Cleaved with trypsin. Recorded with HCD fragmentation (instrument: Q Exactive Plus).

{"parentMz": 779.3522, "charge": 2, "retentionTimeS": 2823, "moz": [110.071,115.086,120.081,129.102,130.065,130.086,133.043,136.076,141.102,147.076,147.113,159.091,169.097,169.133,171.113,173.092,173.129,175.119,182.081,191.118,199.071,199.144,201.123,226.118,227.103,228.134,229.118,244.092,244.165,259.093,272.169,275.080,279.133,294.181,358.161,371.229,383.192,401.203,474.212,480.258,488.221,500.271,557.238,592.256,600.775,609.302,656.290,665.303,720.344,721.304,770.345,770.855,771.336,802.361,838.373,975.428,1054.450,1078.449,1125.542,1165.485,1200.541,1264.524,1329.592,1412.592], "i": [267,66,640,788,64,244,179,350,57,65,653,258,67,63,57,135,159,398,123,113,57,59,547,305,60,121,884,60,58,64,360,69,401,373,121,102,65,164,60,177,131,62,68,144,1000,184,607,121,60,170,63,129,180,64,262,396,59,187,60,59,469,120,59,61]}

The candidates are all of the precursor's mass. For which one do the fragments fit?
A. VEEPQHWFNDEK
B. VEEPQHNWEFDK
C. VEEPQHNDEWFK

C, VEEPQHNDEWFK. How many b and y ions does each candidate match? 11 for A, 11 for B and 15 for C.

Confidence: almost certain
What each peak is: 147.113 (y1); 294.181 (y2); 480.258 (y3); 609.302 (y4); 838.373 (y6); 975.428 (y7); 488.221 (y7(2+)); 1200.541 (y9); 600.775 (y9(2+)); 1329.592 (y10); 665.303 (y10(2+)); 229.118 (b2); 358.161 (b3); 1078.449 (b9); 1264.524 (b10); 129.102 (y1-H2O); 130.086 (y1-NH3); 592.256 (y9-NH3(2+)); 656.290 (y10-H2O(2+)); 721.304 (y11-NH3(2+)); 201.123 (a2); 770.345 (precursor-H2O(2+)); 226.118 (int(PQ)); 227.103 (int(EP)); 259.093 (int(EE)); 110.071 (imm(H)); 120.081 (imm(F)); 159.091 (imm(W))